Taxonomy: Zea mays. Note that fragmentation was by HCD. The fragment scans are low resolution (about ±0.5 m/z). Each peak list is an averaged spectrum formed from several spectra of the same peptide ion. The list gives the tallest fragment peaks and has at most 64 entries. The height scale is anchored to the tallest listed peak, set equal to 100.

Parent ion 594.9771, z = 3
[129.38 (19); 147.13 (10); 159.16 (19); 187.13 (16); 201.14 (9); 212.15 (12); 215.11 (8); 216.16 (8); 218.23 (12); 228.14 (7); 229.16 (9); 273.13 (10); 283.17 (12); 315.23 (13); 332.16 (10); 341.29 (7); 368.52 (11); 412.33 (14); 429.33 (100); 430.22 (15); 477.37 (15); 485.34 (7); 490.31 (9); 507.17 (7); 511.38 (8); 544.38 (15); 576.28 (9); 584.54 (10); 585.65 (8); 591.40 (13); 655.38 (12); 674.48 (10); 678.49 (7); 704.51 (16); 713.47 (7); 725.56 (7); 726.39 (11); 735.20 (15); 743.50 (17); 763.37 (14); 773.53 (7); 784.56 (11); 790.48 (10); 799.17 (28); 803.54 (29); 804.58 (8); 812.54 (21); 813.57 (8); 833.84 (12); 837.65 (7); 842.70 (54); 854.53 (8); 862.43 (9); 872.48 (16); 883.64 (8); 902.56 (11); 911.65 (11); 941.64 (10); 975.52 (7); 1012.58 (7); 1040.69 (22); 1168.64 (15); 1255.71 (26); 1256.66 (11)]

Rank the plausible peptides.
VSQLRPMVEAQDPNAK
Assignment confidence: confident
Alternatives: -

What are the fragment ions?
147.13 → y1
159.16 → a2
187.13 → b2
218.23 → y2
315.23 → b3
332.16 → y3
341.29 → b6^2
412.33 → y4-NH3
429.33 → y4
430.22 → y4 M+1
477.37 → y9-H2O^2
544.38 → y5
584.54 → b5
591.40 → y11-H2O^2
655.38 → y6-NH3
725.56 → y7-H2O
726.39 → y7-NH3 or b13^2
735.20 → y13^2
743.50 → y7
784.56 → a7
799.17 → y14^2
812.54 → b7
813.57 → b7 M+1
842.70 → y15^2
854.53 → y8-H2O
872.48 → y8
911.65 → b8
1040.69 → b9

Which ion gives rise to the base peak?
The ion y4 accounts for m/z 429.33: the last 4 residues (PNAK), charge 1+.